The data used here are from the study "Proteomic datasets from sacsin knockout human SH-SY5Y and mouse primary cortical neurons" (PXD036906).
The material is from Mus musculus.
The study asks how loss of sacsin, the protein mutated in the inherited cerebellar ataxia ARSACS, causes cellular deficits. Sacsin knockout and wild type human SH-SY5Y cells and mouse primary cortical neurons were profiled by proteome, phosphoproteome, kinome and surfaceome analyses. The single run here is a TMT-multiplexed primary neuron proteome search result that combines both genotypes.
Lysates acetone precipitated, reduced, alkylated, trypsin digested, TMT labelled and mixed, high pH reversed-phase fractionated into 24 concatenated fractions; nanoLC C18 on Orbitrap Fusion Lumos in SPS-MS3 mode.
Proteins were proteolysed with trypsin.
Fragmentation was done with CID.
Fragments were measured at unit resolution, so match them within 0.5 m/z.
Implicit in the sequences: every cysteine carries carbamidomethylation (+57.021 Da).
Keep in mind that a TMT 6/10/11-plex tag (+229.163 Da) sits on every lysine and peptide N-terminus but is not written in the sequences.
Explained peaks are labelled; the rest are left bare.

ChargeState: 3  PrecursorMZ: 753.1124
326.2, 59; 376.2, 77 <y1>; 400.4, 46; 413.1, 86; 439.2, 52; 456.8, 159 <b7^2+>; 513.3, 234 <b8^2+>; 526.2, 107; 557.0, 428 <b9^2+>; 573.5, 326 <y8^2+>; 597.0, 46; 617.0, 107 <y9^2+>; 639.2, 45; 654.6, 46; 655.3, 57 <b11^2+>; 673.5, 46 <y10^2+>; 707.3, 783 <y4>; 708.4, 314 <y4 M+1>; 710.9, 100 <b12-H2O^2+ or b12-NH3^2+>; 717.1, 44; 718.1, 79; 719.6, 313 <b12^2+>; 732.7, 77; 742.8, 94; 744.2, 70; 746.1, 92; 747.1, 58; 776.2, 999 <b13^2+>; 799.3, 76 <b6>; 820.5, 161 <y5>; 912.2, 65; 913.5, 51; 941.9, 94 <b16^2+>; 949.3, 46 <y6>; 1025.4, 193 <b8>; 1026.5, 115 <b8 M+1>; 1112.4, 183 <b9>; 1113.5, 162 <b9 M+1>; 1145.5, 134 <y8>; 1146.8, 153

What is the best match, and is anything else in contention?
SPNSAILLSPVEIPFSK (very strong)

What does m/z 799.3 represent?
m/z 799.3 is identified as b6, representing the first 6 residues (SPNSAI), charge 1+.

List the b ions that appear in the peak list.
b6, b7, b8, b9, b11, b12, b13 and b16.

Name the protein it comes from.
Syntabulin (Sybu, Q8BHS8), residues 549 to 565.